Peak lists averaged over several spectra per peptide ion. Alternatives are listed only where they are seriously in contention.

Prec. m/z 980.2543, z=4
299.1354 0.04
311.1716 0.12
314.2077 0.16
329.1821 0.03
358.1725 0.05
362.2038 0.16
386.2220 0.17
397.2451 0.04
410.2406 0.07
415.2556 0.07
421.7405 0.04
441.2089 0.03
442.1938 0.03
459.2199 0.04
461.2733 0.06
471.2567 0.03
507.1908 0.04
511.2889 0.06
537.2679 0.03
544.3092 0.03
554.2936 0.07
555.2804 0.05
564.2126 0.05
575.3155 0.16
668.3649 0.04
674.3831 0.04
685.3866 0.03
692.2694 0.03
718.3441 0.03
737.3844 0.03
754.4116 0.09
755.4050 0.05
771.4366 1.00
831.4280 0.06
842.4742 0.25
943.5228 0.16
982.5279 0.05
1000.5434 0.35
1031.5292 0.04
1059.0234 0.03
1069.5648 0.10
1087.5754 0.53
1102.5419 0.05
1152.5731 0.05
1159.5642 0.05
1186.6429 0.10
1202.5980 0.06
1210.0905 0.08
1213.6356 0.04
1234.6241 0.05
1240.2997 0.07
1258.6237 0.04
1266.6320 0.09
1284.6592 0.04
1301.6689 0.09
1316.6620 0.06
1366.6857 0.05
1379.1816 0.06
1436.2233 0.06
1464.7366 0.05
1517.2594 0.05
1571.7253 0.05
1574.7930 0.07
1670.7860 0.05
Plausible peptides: {"TVLTNSGVLYITDDGKHIIQGPMYDVSGTAPVNVTNK": "90%"}
Modified residues: none
Molecular formula: C172H277N45O57S
Matched intensity: 73%
Cleavages seen: 17 of 36
Residues whose order the peaks leave open: T1-L3, N5-L9, Y10-I11, T12-D14, G15-M23, T35-K37
Fragment annotation:
311.1716: int PVN
314.2077: b3
329.1821: y6-NH3^2
358.1725: int NSGV
362.2038: y3
386.2220: y7^2
397.2451: b4-H2O
410.2406: int PVNV
415.2556: b4
421.7405: y8^2
461.2733: y4
507.1908: int PMYD
511.2889: b5-H2O
575.3155: y5
674.3831: y6
754.4116: b8-H2O
755.4050: b8-H2O isotope
771.4366: y7
842.4742: y8
943.5228: y9
982.5279: y10-H2O
1000.5434: y10
1069.5648: y11-H2O
1087.5754: y11
1186.6429: y12
1213.6356: y23^2
1301.6689: y13
1366.6857: b25^2
1379.1816: y26^2
1464.7366: y14
1517.2594: y28^2

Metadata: The biological material was derived from Escherichia coli. The technique used to fragment the peptides was HCD.